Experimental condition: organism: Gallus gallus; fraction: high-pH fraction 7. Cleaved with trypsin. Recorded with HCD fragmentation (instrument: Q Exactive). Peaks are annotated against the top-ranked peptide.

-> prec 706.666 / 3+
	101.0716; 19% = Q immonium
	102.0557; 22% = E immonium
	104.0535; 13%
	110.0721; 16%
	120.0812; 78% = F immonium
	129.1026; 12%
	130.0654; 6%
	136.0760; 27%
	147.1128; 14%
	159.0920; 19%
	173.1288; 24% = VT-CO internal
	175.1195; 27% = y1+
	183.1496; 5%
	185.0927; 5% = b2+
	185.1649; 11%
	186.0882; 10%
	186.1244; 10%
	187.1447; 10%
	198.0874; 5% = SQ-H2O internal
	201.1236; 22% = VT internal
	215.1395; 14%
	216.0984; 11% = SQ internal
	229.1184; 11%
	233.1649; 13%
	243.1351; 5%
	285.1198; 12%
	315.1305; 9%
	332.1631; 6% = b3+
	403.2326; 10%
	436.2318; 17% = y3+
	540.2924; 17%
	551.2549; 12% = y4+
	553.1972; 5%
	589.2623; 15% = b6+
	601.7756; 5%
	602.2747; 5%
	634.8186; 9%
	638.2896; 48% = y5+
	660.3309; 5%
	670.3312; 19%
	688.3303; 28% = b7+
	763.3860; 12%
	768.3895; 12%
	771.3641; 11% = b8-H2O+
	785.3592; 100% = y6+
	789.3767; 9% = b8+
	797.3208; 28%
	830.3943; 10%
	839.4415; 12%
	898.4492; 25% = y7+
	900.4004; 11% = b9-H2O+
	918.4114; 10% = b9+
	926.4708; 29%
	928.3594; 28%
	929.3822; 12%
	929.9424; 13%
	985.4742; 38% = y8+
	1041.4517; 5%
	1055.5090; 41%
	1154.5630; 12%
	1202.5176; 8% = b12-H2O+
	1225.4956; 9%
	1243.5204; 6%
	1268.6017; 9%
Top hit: SPFEGAVTESQSLFSDNFR (almost certain)
Molecular formula: C93H136N24O33
Bond coverage: 13 of 18
Observed mass: 2116.976 Da